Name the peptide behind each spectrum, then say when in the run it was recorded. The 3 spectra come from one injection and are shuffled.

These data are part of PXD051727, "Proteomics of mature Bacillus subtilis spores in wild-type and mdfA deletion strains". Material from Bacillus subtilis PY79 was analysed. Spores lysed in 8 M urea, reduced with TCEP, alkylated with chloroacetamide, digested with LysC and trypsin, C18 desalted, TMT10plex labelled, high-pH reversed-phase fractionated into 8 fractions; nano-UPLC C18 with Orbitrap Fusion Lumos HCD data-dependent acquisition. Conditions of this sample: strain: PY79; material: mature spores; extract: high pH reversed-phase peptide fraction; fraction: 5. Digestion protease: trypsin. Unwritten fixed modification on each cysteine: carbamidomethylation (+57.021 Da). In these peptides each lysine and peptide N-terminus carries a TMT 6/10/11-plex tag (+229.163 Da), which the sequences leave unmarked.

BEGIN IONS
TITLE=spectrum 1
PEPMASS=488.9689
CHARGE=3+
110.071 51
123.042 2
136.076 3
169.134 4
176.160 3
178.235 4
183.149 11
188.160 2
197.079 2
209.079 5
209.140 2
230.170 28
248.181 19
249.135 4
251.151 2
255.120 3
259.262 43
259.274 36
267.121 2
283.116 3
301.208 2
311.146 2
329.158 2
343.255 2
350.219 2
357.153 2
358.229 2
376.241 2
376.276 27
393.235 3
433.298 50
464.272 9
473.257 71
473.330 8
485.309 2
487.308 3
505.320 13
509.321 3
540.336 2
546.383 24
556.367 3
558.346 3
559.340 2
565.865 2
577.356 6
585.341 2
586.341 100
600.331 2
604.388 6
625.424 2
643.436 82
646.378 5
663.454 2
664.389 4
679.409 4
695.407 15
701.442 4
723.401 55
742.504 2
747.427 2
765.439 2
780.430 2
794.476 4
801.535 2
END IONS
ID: AGN(deam)IHVPIGK
Conf.: 0.99
Annotation: 110.071 [immonium H], 230.170 [intact tag], 251.151 [internal IH], 301.208 [b1], 350.219 [internal IHV], 358.229 [b2], 376.276 [y1], 433.298 [y2], 473.257 [b3], 546.383 [y3], 558.346 [a4], 586.341 [b4], 625.424 [y4-18], 643.436 [y4], 695.407 [a5], 723.401 [b5], 742.504 [y5]
Retention time: 49.3 min

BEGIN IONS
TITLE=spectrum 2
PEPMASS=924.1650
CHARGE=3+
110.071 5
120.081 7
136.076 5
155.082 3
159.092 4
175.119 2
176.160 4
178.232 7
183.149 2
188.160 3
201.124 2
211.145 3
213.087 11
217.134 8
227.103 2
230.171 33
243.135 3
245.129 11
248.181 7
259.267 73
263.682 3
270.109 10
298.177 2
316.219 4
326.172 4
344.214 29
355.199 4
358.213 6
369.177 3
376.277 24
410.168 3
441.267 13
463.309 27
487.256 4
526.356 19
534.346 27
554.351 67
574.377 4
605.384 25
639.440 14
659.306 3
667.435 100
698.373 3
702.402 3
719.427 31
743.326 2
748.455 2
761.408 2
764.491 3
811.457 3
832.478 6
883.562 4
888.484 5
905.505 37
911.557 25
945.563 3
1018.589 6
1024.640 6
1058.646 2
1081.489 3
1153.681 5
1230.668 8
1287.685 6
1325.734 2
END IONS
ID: NPIIPFIEGDGTGPDIWNAASK
Conf.: 0.99
Annotation: 120.081 [immonium F], 155.082 [internal GP], 159.092 [immonium W], 183.149 [internal PI-28], 211.145 [internal PI], 213.087 [internal PD], 217.134 [internal PF-28], 230.171 [intact tag], 243.135 [internal IE], 245.129 [internal PF], 270.109 [internal GPD], 316.219 [a1], 326.172 [internal PDI], 344.214 [b1], 358.213 [internal IPF], 376.277 [y1], 441.267 [b2], 463.309 [y2], 487.256 [internal PFIE], 526.356 [a3], 534.346 [y3], 554.351 [b3], 605.384 [y4], 639.440 [a4], 659.306 [internal PFIEGD], 667.435 [b4], 702.402 [y5-17], 719.427 [y5], 764.491 [b5], 883.562 [a6], 888.484 [y6-17], 905.505 [y6], 911.557 [b6], 1018.589 [y7], 1024.640 [b7], 1153.681 [b8], 1230.668 [y9], 1287.685 [y10], 1325.734 [b10]
Retention time: 103.4 min

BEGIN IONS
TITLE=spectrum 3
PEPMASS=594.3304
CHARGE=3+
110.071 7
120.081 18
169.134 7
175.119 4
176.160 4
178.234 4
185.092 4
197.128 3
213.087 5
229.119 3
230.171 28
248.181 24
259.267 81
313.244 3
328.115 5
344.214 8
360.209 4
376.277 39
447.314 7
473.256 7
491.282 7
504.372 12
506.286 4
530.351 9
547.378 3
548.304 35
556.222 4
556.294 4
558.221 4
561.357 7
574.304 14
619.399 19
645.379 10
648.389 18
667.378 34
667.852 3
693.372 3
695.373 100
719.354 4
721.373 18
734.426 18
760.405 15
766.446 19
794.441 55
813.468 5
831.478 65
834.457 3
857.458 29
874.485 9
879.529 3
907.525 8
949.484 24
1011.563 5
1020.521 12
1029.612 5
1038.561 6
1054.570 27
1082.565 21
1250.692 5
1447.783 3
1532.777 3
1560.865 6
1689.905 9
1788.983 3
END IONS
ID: NQ(deam)TFLDAISNAK
Conf.: 0.90
Other contenders: N(deam)QTFLDAISNAK, probability 0.10
The peaks do not settle the modification site.
Annotation for the leading candidate: 120.081 [immonium F], 230.171 [intact tag], 344.214 [b1], 376.277 [y1], 447.314 [y2], 473.256 [b2], 556.294 [b3-18], 561.357 [y3], 574.304 [b3], 648.389 [y4], 721.373 [b4], 834.457 [b5], 949.484 [b6], 1020.521 [b7]
Retention time: 75.1 min